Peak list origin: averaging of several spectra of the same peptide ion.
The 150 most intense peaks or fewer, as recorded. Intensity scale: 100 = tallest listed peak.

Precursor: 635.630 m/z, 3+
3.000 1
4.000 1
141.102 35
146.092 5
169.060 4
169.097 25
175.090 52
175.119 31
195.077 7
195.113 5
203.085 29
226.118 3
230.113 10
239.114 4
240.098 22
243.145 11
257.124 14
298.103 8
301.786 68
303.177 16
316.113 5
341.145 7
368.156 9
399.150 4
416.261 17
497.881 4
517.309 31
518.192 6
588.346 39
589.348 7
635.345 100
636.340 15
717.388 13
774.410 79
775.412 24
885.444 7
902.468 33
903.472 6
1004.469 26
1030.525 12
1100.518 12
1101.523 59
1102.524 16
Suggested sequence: AMEGETQQQQGEATIQR - 99%
Molecular formula: C75H125N25O31S
Monoisotopic mass: 1903.8694 Da
Explained intensity: 50%
Protein: DNA polymerase III subunit epsilon (dnaQ, P03007)
Residues whose order the peaks leave open: A1-M2, E3-E5, T6-Q8
Peak labels: a2 (175.090), y1 (175.119), b2 (203.085), internal TQ (230.113), internal QQ (257.124), internal EGE-H2O (298.103), y2 (303.177), internal EGE (316.113), y3 (416.261), y4 (517.309), b5 (518.192), y5 (588.346), y5 iso1 (589.348), y6 (717.388), y7 (774.410), y7 iso1 (775.412), y8-NH3 (885.444), y8 (902.468), y8 iso1 (903.472), y9 (1030.525)

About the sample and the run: The sample under study is from Escherichia coli. MS/MS fragmentation: HCD.